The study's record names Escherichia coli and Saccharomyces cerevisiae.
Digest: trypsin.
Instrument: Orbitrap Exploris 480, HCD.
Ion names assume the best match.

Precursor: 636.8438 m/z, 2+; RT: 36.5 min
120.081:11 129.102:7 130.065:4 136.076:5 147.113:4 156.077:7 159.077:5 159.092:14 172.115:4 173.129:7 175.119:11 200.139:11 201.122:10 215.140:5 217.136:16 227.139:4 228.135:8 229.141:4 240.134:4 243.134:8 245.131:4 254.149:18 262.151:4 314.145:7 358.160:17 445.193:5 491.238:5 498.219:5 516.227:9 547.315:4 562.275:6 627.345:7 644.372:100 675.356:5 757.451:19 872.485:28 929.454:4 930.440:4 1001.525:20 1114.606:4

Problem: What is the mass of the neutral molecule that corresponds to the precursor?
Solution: M = (m/z − 1.00728) × 2 = 1271.673 Da.

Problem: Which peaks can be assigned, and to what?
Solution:
y1 +R: 175.119
y2 +S: 262.151
y5 +ATI: 547.315
y6 +P: 644.372
y7 +I: 757.451
y8 +D: 872.485
y9 +E: 1001.525
y10 +L: 1114.606
b2 +AS: 159.077
b5 +LED: 516.227
y6-NH3: 627.345
b3-H2O: 254.149
b5-H2O: 498.219
SL-CO internal: 173.129
SL internal: 201.122
TI internal: 215.140
LE internal: 243.134
LED internal: 358.160
SLED internal: 445.193

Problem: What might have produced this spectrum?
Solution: ASLEDIPATISR
How sure: 0.99

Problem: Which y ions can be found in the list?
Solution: y1, y2, y5, y6, y7, y8, y9 and y10.